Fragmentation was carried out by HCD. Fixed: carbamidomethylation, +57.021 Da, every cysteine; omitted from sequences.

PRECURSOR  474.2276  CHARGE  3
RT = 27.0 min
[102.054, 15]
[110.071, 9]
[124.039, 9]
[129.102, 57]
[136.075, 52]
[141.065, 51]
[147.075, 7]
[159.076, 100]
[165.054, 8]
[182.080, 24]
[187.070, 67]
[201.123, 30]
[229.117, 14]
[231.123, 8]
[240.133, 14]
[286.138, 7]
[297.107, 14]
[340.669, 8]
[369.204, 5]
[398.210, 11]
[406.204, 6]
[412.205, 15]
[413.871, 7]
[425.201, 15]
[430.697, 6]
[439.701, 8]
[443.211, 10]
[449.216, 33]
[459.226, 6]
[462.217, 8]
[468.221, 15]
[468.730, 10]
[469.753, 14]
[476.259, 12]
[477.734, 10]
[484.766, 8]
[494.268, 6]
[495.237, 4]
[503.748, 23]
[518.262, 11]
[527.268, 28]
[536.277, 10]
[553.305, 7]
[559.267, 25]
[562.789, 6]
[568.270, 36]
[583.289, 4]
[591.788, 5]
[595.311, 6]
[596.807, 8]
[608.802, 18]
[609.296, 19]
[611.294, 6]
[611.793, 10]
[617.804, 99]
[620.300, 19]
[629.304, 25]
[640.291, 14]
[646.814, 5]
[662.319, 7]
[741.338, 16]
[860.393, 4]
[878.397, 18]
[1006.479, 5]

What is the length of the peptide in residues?
The peptide has 12 residues.

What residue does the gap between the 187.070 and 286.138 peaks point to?
The separation is 99.068, consistent with valine (V) at residue mass 99.068.

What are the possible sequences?
- GEVEKHTSQKDY (99%)

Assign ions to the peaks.
- a2, 159.076
- y10^2+, 617.804
- b2, 187.070
- imm. Y, 136.075
- y9^2+, 568.270
- int. EV-28, 201.123
- y9-18^2+, 559.267
- y1, 182.080
- y8^2+, 503.748
- b11^2+, 620.300
- y10-17^2+, 609.296
- y10-18^2+, 608.802
- y7, 878.397
- y6, 741.338
- imm. E, 102.054
- prec-18^3+, 468.221
- y10^3+, 412.205
- y3, 425.201
- y5, 640.291
- int. EV, 229.117
- y2, 297.107
- imm. H, 110.071
- y7^2+, 439.701
- b6^2+, 340.669
- b3, 286.138
- b6-18, 662.319
- b10^2+, 562.789
- b11-18^2+, 611.294
- y7-18^2+, 430.697
- int. VEKH, 494.268
- y8-17^2+, 495.237
- y7-18, 860.393